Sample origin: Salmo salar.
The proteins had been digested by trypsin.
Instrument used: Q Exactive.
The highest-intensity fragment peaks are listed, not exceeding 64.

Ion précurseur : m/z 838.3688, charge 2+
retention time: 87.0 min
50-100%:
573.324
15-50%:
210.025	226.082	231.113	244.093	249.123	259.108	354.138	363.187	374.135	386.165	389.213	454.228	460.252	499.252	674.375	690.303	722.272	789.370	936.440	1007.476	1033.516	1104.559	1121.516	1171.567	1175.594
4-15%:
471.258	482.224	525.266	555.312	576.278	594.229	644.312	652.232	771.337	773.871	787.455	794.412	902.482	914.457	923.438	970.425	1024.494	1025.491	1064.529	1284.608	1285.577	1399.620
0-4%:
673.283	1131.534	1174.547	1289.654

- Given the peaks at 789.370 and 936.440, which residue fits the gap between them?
  The spacing of 147.070 matches phenylalanine (F), whose residue mass is 147.068.

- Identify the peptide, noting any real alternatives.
  EFDYNAFVDDANQK (confidence 99%)

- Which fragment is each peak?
    389.213 y3
  460.252 y4
  690.303 y6
  789.370 y7
  936.440 y8
  1007.476 y9
  1121.516 y10
  1399.620 y12
  673.283 y6-NH3
  259.108 b2-H2O
  374.135 b3-H2O
  652.232 b5-NH3
  722.272 b6-H2O
  249.123 a2
Probable co-eluting peptide: AAENIAAMDLTPITDK, 2+, precursor 837.42. Ions: y3 363.187, b4 386.165, b5 499.252, y5 573.324, y7 787.455, y8 902.482, y9 1033.516, y10 1104.559, y11 1175.594